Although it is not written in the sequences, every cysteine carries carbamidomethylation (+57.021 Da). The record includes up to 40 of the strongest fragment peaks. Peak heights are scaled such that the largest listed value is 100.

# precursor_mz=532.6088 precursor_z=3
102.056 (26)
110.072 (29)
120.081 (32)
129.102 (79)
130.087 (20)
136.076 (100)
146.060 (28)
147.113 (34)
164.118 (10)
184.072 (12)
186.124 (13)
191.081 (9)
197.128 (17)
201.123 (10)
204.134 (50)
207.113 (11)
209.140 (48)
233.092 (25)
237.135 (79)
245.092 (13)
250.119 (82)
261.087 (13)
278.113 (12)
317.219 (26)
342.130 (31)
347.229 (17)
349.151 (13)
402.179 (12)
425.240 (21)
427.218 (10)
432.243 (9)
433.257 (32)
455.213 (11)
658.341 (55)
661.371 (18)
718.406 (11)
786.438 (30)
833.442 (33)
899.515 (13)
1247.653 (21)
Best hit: NYAGGSFIKPEDIGK - 99%
PTMs: none; Precursor mass error: +3.4 ppm; Explained intensity: 60%; Bond coverage: 9 of 14; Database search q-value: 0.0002; Measured neutral mass: 1594.805 Da
Fragment annotation: 102.06 -> immonium E, 120.08 -> immonium F, 129.10 -> y1-H2O, 130.09 -> y1-NH3, 136.08 -> immonium Y, 147.11 -> y1, 186.12 -> y2-H2O, 204.13 -> y2, 250.12 -> a2, 261.09 -> b2-NH3, 278.11 -> b2, 317.22 -> y3, 342.13 -> int. PED, 349.15 -> b3, 432.24 -> y4, 455.21 -> int. PEDI, 658.34 -> y6, 786.44 -> y7, 899.52 -> y8, 1247.65 -> y12
Likely co-fragmented peptide: HVPVVEVNGNTVTVK [z=3] - 237.14 -> b2, 347.23 -> y3, 433.26 -> b4, 661.37 -> b6, 718.41 -> y7

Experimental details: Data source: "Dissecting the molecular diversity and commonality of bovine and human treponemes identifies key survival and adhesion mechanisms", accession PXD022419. Conditions of this sample: organism: Treponema pedis; material: cell pellet. The digesting enzyme was trypsin. The instrument used was Q Exactive.